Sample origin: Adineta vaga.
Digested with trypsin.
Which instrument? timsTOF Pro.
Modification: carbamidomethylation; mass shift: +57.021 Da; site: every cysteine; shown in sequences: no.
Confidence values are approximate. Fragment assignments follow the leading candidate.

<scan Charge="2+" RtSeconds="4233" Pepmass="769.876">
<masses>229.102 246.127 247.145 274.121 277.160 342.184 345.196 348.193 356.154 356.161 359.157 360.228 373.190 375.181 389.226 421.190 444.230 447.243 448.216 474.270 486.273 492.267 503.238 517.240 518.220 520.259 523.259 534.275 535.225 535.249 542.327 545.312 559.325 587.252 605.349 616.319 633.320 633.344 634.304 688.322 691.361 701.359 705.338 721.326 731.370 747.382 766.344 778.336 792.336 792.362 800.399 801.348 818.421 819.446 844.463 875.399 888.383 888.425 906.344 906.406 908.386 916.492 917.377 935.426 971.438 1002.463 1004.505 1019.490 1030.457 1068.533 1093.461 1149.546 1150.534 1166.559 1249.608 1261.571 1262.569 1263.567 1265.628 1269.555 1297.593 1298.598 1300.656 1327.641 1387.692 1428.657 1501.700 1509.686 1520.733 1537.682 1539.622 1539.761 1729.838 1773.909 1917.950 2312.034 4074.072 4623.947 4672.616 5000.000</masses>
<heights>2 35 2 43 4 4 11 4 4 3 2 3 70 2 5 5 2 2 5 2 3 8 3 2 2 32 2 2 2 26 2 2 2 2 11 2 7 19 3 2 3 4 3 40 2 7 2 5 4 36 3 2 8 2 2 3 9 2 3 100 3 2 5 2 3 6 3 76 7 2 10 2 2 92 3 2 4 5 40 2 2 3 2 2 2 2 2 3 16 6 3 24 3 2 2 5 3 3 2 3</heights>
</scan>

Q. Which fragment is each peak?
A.
448.216  y4+
535.249  y5+ +S
721.326  y6+ +W
792.362  y7+ +A
906.406  y8+ +N
1019.490  y9+ +I
1166.559  y10+ +F
1265.628  y11+ +V
633.320  y11++
274.121  b2+ +CL
373.190  b3+ +V
520.259  b4+ +F
633.344  b5+ +I
747.382  b6+ +N
818.421  b7+ +A
1004.505  b8+ +W
517.240  y5-H2O+
518.220  y5-NH3+
1002.463  y9-NH3+
246.127  a2+
345.196  a3+
492.267  a4+
605.349  a5+
247.145  int(VF)
360.228  int(LVF)
474.270  int(VFIN)

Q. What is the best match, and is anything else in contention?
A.
  CLVFINAWSSEGR (confidence 0.99)

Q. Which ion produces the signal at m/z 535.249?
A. The identity of the m/z 535.249 peak is y5+: the last 5 residues (SSEGR), charge 1+.

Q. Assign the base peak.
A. The peak at m/z 906.406 is assigned to y8+, which represents the last 8 residues (NAWSSEGR), charge 1+.

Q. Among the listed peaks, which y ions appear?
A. y4, y5, y6, y7, y8, y9, y10 and y11.

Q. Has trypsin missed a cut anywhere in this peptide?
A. No site was missed.